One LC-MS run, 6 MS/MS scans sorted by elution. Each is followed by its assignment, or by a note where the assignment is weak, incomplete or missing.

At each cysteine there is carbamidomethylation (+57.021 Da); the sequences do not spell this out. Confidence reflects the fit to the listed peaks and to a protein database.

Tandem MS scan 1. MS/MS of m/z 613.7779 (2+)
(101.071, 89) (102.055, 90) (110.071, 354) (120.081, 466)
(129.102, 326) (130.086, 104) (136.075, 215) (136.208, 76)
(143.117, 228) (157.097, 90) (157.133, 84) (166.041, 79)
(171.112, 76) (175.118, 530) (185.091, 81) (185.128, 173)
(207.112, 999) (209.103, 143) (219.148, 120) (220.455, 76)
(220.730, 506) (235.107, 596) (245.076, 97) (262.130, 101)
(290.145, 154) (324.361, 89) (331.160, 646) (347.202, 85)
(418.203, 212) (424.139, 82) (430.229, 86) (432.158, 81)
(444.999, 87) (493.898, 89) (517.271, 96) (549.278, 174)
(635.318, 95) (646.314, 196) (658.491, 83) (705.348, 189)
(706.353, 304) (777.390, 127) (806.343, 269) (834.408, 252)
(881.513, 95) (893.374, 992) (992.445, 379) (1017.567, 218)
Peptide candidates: unknown

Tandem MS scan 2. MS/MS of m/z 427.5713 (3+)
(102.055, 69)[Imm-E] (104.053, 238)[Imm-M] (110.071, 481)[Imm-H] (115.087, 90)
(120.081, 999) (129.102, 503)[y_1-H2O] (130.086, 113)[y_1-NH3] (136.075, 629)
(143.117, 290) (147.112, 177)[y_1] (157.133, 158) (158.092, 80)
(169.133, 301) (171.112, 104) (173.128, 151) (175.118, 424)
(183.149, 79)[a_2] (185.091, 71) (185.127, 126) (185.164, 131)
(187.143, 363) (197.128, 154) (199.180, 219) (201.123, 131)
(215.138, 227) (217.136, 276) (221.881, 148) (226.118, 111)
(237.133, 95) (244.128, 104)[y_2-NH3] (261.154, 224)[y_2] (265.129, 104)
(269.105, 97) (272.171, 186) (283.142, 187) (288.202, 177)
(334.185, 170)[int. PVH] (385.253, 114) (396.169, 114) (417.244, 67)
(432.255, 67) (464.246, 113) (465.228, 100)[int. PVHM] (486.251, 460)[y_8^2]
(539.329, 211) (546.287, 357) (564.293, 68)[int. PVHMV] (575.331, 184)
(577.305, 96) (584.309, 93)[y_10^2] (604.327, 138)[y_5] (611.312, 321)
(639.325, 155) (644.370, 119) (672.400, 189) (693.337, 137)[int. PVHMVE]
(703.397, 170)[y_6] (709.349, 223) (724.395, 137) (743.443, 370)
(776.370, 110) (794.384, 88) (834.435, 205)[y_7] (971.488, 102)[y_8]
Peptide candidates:
#1 IPVHMVETINK: 95%
Chemical formula: C57H97N15O16S
Residues whose order the peaks leave open: P2-V3, E7-I9

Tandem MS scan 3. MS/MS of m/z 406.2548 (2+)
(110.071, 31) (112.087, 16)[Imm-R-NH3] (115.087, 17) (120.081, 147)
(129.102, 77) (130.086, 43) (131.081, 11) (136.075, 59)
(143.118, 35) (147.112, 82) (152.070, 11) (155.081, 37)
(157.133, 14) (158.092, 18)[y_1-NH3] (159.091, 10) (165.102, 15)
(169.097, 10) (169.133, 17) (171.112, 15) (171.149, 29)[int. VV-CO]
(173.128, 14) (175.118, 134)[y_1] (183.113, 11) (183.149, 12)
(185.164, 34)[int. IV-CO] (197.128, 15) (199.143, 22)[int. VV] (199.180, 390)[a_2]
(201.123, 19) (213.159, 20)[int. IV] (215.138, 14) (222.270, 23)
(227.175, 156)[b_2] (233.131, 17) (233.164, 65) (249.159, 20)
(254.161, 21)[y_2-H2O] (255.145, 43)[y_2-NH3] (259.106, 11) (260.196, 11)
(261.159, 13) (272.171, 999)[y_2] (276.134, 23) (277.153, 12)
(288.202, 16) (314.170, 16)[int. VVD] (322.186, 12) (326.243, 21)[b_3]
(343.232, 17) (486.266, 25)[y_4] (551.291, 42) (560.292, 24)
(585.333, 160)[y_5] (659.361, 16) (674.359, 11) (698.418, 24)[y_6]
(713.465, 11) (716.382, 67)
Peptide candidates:
#1 LIVVDPR: 75%

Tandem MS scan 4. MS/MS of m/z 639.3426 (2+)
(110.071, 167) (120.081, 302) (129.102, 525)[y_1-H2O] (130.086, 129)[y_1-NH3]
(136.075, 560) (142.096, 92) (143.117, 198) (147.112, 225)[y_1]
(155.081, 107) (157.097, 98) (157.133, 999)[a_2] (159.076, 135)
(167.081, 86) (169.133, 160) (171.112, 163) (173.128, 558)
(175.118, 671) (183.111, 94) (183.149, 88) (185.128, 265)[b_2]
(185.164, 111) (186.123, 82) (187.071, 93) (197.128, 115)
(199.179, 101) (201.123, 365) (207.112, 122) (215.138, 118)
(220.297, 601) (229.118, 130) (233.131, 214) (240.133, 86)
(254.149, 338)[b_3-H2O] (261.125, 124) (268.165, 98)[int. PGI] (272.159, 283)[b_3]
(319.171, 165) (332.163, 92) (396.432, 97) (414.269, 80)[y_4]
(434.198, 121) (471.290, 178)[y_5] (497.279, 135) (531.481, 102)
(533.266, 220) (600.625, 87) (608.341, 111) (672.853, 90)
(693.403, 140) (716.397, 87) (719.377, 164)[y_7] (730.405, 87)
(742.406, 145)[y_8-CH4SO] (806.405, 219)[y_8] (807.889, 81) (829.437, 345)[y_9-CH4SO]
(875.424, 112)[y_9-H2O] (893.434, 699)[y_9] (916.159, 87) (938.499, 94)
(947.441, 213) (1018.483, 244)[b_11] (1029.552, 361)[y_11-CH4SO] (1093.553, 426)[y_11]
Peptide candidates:
#1 AISLSSTM[Oxidation]GPGIK: 99%
Chemical formula: C54H96N14O19S
Residues whose order the peaks leave open: A1-I2, T7-M8, P10-G11

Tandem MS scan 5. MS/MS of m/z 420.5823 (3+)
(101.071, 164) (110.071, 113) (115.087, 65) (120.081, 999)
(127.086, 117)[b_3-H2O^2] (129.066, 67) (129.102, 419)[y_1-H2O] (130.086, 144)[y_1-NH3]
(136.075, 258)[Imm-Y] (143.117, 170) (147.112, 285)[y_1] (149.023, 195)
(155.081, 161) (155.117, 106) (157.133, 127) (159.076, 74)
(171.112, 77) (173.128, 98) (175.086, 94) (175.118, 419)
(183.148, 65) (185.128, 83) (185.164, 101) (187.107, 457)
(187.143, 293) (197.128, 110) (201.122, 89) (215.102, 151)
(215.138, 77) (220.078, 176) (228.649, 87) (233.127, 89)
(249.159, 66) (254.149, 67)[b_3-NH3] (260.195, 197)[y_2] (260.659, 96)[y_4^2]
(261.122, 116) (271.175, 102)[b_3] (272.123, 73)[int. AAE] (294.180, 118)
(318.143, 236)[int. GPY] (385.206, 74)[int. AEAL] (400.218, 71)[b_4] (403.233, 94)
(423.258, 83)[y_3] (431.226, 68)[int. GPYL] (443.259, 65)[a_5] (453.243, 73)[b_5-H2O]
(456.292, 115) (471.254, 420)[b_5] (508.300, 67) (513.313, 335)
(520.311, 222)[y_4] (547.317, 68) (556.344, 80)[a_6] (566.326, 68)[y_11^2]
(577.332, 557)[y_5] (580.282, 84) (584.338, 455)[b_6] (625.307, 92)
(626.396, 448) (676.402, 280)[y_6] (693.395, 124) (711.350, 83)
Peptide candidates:
#1 KAAEALVGPYLK: 99%
Chemical formula: C59H98N14O16
Residues whose order the peaks leave open: none

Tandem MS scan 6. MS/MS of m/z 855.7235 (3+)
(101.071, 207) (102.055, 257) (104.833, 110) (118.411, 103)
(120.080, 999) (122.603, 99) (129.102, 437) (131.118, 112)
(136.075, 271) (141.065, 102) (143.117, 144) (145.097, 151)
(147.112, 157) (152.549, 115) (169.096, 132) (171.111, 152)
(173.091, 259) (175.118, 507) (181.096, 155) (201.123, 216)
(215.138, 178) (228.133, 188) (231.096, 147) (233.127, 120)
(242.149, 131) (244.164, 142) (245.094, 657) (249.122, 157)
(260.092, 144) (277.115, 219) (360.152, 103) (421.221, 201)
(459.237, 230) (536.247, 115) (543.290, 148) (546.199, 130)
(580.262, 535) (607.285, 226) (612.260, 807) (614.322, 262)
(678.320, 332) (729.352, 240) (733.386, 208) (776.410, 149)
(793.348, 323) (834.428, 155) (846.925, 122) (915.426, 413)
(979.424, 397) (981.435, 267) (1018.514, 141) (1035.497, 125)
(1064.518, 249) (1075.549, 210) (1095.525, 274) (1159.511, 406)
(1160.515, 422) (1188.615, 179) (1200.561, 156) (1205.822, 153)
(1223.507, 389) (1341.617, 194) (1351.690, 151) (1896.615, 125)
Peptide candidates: no peptide assigned

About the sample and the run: Experimental condition: organism: Homo sapiens; material: ancient dental calculus; protein fraction: insoluble (GuHCl). The protease here was trypsin.